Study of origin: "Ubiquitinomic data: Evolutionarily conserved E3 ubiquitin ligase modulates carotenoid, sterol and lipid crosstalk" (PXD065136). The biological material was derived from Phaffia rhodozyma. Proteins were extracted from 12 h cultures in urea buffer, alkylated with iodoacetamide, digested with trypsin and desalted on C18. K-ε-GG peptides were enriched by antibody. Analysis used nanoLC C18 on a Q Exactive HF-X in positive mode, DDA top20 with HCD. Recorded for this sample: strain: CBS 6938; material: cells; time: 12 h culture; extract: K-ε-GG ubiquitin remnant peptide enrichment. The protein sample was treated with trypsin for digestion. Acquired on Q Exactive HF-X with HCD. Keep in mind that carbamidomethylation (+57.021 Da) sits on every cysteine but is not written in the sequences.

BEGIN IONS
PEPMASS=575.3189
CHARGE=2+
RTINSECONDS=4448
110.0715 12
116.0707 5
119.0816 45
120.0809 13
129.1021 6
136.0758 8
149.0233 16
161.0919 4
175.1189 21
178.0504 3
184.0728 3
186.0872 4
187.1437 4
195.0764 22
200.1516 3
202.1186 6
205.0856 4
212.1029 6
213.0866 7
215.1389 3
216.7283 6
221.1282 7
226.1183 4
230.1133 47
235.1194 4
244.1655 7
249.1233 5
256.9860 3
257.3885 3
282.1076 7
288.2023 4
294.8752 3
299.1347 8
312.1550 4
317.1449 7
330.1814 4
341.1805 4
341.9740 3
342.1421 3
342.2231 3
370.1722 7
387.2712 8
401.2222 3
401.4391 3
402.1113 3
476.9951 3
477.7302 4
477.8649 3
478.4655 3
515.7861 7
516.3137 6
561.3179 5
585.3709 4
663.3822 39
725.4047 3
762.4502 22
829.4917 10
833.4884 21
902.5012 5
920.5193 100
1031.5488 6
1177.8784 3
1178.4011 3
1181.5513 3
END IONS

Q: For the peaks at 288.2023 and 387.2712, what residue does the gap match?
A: Observed 99.0689, residue mass 99.0684, matched to valine (V).

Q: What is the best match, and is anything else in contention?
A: TQSAVFEVLR, probability 0.99

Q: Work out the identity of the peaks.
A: 120.0809 -> imm. F, 175.1189 -> y1, 202.1186 -> a2, 212.1029 -> b2-H2O, 213.0866 -> b2-NH3, 230.1133 -> b2, 288.2023 -> y2, 299.1347 -> b3-H2O, 317.1449 -> b3, 370.1722 -> b4-H2O, 387.2712 -> y3, 515.7861 -> y9-H2O++, 516.3137 -> y4, 663.3822 -> y5, 762.4502 -> y6, 833.4884 -> y7, 902.5012 -> y8-H2O, 920.5193 -> y8, 1031.5488 -> y9-NH3

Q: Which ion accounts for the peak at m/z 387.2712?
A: The signal at m/z 387.2712 is annotated y3: the last 3 residues (VLR), charge 1+.

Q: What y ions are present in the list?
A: y1, y2, y3, y4, y5, y6, y7 and y8.

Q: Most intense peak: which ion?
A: The peak at m/z 920.5193 is assigned to y8, which represents the last 8 residues (SAVFEVLR), charge 1+.